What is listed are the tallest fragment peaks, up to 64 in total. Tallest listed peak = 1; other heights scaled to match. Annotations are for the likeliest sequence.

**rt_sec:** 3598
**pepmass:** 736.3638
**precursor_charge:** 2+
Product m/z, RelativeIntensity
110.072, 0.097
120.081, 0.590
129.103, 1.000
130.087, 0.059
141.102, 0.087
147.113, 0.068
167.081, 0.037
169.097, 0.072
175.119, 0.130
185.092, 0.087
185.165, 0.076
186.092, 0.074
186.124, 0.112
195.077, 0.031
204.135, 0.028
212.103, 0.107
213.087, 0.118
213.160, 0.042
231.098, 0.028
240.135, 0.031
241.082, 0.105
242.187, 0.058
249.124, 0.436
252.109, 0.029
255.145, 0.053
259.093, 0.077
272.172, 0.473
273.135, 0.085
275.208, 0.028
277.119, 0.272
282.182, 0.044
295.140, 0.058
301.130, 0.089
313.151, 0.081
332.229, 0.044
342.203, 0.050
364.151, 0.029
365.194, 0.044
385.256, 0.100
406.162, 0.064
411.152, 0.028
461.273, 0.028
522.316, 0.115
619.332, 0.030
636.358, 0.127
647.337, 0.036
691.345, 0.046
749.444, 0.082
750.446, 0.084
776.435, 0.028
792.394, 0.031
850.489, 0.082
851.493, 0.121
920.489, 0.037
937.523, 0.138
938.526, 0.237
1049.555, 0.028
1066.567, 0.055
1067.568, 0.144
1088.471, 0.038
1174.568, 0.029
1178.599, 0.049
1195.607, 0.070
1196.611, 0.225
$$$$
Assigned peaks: Imm-H (110.07) | Imm-F (120.08) | y1 (175.12) | internal EE-CO (231.10) | internal EE-H2O (241.08) | a2 (249.12) | internal NH (252.11) | y2-NH3 (255.15) | internal EE (259.09) | y2 (272.17) | b2 (277.12) | internal LNH (365.19) | y3 (385.26) | b3 (406.16) | y4 (522.32) | y5-NH3 (619.33) | y5 (636.36) | y6 (749.44) | y7 (850.49) | y8-NH3 (920.49) | y8 (937.52) | y9 (1066.57) | y10 (1195.61)
Proposed sequence: FEEESTLNHIPR - 0.99
Modifications: none
Elemental formula: C64H98N18O22
Theoretical neutral mass: 1470.7103 Da
Error: +1.9 ppm
Matched intensity: 46%
Bonds covered: 10 of 11
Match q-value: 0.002
Protein: Chitinase-like protein 4 (Chil4, Q91Z98)
Species: Mus musculus
Measured neutral mass: 1470.713 Da
Cleavage: one end was not made by the enzyme

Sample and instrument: Organism: Mus musculus. Conditions of this sample: strain: C57BL/6J; material: isolated lung alveolar type 2 cells; genotype: Sftpc I73T knock-in (I73T/CreERT). For digestion, trypsin was used. Measured on Q Exactive HF (HCD).